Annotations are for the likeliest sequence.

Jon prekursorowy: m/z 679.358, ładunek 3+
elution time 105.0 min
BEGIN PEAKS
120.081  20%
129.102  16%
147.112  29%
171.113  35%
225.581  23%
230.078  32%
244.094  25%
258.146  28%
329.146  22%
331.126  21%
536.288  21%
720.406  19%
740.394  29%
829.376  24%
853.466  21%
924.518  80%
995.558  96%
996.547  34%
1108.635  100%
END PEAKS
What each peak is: y1 (147.112), y6 (740.394), y7 (853.466), y8 (924.518), y9 (995.558), y10 (1108.635), b2 (171.113), b3 (258.146), b8 (829.376), y1-H2O (129.102), internal-ND (230.078), internal-QD (244.094), internal-DVN (329.146), internal-SQD (331.126)
Leading candidate: IGSQDVNDVLAALDHVIEK
Probability correct: 99%
PTMs: none; Elemental formula: C88H146N24O31; Calculated mass: 2035.0586 Da; Explained intensity: 83%; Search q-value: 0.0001; Protein match: acylaminoacyl-peptidase (LOC101258623, A0A3Q7FET9); Residues: 649-667; Observed mass: 2035.052 Da

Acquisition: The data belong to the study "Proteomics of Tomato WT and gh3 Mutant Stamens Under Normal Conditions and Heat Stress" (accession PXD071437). The biological material was derived from Solanum lycopersicum. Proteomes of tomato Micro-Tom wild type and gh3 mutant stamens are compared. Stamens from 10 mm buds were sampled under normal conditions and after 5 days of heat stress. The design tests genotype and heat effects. The sample: strain: Micro-Tom; material: stamens from 10 mm floral buds. The peptides come from proteins digested with trypsin. The experiment used Q Exactive as its mass spectrometer.